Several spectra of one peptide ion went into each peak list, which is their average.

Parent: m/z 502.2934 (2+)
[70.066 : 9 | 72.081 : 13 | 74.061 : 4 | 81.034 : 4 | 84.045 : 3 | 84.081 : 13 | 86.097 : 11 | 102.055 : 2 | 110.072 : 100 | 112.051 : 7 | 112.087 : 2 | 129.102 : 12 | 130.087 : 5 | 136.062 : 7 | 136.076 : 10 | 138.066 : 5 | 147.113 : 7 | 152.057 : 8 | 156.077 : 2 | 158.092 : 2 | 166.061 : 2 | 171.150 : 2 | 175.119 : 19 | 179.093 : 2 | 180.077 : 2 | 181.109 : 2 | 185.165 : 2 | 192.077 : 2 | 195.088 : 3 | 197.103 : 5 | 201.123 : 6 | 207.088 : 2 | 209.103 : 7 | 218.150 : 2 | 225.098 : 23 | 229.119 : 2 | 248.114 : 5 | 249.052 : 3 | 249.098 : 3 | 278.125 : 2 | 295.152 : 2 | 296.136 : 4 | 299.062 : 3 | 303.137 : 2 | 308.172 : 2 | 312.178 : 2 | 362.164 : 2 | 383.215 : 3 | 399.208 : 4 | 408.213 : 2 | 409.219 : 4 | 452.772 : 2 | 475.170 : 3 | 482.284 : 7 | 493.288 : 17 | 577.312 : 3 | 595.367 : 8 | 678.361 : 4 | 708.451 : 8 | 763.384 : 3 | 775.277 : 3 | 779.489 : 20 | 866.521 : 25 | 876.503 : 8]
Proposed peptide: HSALIVAHR, probability 99%
Modified residues: none; Calculated monoisotopic mass: 1002.5723 Da; Explained intensity: 63%; Bond coverage: 8 of 8; Order taken from the database: none
Fragment ions:
175.12: y1
312.18: y2
383.22: y3
482.28: y4
595.37: y5
708.45: y6
779.49: y7
866.52: y8
225.10: b2
296.14: b3
409.22: b4
158.09: y1-NH3
295.15: y2-NH3
207.09: b2-H2O
278.13: b3-H2O
197.10: a2
493.29: p-H2O++
181.11: internal-AH-CO
209.10: internal-AH
308.17: internal-VAH
72.08: V immonium
86.10: L/I immonium
110.07: H immonium
112.09: R-NH3 immonium

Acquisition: The sample is from Escherichia coli. For these spectra the fragmentation method was HCD.